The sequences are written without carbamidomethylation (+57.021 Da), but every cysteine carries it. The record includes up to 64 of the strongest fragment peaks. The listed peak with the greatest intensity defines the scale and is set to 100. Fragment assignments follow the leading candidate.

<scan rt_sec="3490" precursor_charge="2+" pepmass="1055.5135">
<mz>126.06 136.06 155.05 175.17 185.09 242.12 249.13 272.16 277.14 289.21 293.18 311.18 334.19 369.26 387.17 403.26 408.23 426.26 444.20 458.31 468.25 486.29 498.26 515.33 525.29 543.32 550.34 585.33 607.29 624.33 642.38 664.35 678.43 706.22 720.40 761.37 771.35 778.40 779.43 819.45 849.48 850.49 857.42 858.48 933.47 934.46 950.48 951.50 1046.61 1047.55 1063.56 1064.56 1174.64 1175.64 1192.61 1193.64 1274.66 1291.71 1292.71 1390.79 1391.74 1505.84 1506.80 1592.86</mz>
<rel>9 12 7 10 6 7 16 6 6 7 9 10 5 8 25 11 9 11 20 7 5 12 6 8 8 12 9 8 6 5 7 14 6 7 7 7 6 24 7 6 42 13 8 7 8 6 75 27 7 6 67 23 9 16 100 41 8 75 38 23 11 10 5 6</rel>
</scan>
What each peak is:
175.17	y1
289.21	y2
403.26	y3
550.34	y4
664.35	y5
778.40	y6
849.48	y7
950.48	y8
1063.56	y9
1192.61	y10
1291.71	y11
1390.79	y12
1505.84	y13
1592.86	y14
277.14	b2
334.19	b3
720.40	b7
819.45	b8
1047.55	b10
272.16	y2-NH3
761.37	y6-NH3
933.47	y8-NH3
1174.64	y10-H2O
1175.64	y10-NH3
1274.66	y11-NH3
249.13	a2
136.06	imm(Y)
779.43	y6 isotope
850.49	y7 isotope
934.46	y8-NH3 isotope
951.50	y8 isotope
1064.56	y9 isotope
1193.64	y10 isotope
1292.71	y11 isotope
1391.74	y12 isotope
1506.80	y13 isotope
What it could be:
#1 LYGPSSDVVELTANNFNNR (prob. 99%)
PTMs: none | Chemical formula: C91H140N26O32 | Monoisotopic mass: 2109.0127 Da | Matched intensity: 75% | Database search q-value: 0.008 | Protein's organism: Exaiptasia diaphana | Cleavage: one end was not made by the enzyme | Order not shown by the fragments: L1-Y2, P4-S5

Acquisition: The biological source of the sample is Exaiptasia diaphana. Experimental condition: material: host tissue fraction (symbionts removed). The peptides result from digestion with trypsin. Mass spectrometer Orbitrap Fusion Lumos, fragmentation HCD. The fragment scans are low resolution (about ±0.5 m/z).